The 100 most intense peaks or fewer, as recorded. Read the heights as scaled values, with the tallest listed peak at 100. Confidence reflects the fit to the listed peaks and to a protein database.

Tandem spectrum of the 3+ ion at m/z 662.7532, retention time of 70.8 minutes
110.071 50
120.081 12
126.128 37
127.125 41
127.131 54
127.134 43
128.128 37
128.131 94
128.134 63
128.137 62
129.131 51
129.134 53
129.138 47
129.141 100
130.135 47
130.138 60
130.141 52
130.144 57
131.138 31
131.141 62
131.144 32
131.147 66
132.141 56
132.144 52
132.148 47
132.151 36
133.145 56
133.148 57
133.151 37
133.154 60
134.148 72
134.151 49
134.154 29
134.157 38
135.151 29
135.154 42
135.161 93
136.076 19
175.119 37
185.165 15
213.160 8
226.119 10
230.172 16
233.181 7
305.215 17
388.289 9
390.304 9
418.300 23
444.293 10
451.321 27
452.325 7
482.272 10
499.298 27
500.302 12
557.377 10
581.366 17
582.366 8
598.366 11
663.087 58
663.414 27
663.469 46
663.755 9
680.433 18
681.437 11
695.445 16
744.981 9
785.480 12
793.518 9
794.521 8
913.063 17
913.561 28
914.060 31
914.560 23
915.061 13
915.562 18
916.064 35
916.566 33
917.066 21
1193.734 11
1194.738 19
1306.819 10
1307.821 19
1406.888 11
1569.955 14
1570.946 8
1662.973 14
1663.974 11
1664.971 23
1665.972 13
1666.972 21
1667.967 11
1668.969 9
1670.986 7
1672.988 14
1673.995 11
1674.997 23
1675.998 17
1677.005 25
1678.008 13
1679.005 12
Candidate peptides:
1. [TMTpro]-LYVIYK[TMTpro]VPQVR	secure, 99%
Mods: a TMTpro tag on the N-terminus and a TMTpro tag on K6; Precursor mass error: +2.8 ppm; Matched intensity: 71%; Bond coverage: 7 of 10; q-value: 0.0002; Source protein: U2 small nuclear ribonucleoprotein A' (SNRPA1, P09661); Observed mass: 1985.238 Da; Stretches of unproven order: Y5-K6, P8-V10
Labelled peaks:
129.141: reporter ion
128.131: reporter ion
135.161: reporter ion
134.148: reporter ion
131.147: reporter ion
128.134: reporter ion
131.141: reporter ion
128.137: reporter ion
133.154: reporter ion
130.138: reporter ion
133.148: reporter ion
130.144: reporter ion
133.145: reporter ion
132.141: reporter ion
127.131: reporter ion
129.134: reporter ion
130.141: reporter ion
132.144: reporter ion
129.131: reporter ion
134.151: reporter ion
130.135: reporter ion
129.138: reporter ion
132.148: reporter ion
127.134: reporter ion
135.154: reporter ion
127.125: reporter ion
134.157: reporter ion
126.128: reporter ion
128.128: reporter ion
175.119: y(1)
133.151: reporter ion
132.151: reporter ion
131.144: reporter ion
131.138: reporter ion
135.151: reporter ion
134.154: reporter ion
499.298: y(4)
418.300: b(1)
136.076: imm Y
680.433: b(3)
581.366: b(2)
305.215: tag ion
695.445: internal-YK[TMTpro]V
500.302: y(4) M+1
681.437: b(3) M+1
598.366: y(5)
1193.734: y(7)
482.272: y(4)-NH3
1306.819: y(8)
793.518: b(4)
390.304: a(1)
794.521: b(4) M+1
582.366: b(2) M+1

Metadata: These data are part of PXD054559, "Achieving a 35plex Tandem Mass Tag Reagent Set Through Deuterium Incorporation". Material from Homo sapiens was analysed. Sample conditions: material: cells. Protein cleavage by trypsin. Peptide fragmentation: HCD.